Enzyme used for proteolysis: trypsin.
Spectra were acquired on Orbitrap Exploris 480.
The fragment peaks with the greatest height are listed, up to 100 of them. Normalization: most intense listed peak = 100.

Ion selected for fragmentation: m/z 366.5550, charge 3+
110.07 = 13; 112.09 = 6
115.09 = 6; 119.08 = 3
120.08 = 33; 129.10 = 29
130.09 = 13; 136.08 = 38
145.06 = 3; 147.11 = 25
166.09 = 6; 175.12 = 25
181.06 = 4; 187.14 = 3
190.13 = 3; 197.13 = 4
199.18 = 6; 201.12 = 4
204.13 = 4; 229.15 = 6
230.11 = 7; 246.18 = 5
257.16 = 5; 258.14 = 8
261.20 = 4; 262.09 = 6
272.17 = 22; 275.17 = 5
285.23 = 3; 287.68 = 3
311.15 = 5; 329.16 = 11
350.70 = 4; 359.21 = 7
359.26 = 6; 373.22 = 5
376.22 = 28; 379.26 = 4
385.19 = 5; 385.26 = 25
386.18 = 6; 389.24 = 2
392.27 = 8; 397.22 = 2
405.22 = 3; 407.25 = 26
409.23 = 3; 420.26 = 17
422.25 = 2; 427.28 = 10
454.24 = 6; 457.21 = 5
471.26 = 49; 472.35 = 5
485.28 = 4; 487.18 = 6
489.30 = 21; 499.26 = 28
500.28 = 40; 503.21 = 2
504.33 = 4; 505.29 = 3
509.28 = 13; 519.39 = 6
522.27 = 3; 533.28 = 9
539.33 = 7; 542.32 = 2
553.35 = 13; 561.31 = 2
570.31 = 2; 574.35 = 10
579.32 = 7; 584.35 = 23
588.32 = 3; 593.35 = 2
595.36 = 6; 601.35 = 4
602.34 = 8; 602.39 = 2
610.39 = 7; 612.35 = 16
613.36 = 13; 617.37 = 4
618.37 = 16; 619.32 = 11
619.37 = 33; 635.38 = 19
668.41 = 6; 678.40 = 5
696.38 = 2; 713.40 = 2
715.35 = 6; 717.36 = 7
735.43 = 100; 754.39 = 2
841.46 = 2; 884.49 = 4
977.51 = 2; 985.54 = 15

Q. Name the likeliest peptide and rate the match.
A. KKPMIDLPR (0.99)

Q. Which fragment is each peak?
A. y1 (175.12), y2 (272.17), y3 (385.26), y4 (500.28), y5 (613.36), y7 (841.46), b2++ (129.10), b4 (485.28), b6 (713.40), y5-H2O (595.36), b6-NH3 (696.38), imm R-NH3 (112.09)

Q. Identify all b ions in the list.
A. b2, b4 and b6.

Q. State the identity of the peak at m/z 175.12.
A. You are looking at y1 at m/z 175.12, which corresponds to the last residue (R), charge 1+.